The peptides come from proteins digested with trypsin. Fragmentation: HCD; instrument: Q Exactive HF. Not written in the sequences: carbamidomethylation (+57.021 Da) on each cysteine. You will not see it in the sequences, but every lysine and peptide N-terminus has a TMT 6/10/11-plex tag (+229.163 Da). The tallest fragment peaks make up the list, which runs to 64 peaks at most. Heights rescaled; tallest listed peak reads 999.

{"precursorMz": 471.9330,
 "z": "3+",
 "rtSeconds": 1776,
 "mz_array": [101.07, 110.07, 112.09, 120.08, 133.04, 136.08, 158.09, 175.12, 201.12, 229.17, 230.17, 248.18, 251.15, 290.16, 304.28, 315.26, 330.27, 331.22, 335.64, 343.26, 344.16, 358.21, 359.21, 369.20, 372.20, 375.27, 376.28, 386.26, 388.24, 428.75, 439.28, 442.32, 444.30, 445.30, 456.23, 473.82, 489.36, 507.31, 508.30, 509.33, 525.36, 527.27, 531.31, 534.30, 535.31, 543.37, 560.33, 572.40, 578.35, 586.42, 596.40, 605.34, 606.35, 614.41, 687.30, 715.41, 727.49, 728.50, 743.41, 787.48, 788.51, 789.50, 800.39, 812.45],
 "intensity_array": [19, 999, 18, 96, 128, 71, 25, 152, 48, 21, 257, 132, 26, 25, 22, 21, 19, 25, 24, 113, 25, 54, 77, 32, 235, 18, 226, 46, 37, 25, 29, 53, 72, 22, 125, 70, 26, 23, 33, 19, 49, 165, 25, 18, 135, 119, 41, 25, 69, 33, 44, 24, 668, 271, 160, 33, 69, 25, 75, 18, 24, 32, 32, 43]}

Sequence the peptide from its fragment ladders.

The precursor ion (m/z 471.9330, charge 3+) has a neutral mass of 1412.777 Da.

Beginning at water plus a proton (19.018), read the y ions from the C-terminus:
y1 175.12: +156.10 = R
y3 369.20: +194.08 = a gap that could be G + H
y4 456.23: +87.03 = S
y5 527.27: +71.04 = A
y6 687.30: +160.03 = C(+57.02)
y7 800.39: +113.09 = L/I
The whole peptide (MH+) lies 613.39 above the last y ion, matching residues left unassigned

From the N-terminus, the b series, with one proton (1.007) as its origin:
b1 343.26: +342.25 = L/I with the terminal +229.16
b2 442.32: +99.06 = V
b3 543.37: +101.05 = T
b4 614.41: +71.04 = A
b5 727.49: +113.08 = L/I

So far the sequence reads LVTALCAS[194.08]R, with masses in place of the unread parts. Each L may be isoleucine.

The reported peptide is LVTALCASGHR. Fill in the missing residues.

194.08 = GH (calculated 194.080)
The whole peptide comes to 1412.776 Da, against 1412.777 measured.

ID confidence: 0.99
Fragment ions: immonium H = 110.07, immonium R-NH3 = 112.09, immonium C(cam) = 133.04, y1-NH3 = 158.09, y1 = 175.12, VT internal = 201.12, whole tag = 230.17, a1 = 315.26, y6-NH3++ = 335.64, b1 = 343.26, y6++ = 344.16, y3 = 369.20, b2 = 442.32, y4 = 456.23, b3-H2O = 525.36, y5 = 527.27, b3 = 543.37, a4 = 586.42, b4-H2O = 596.40, b4 = 614.41, y6 = 687.30, b5 = 727.49, y7 = 800.39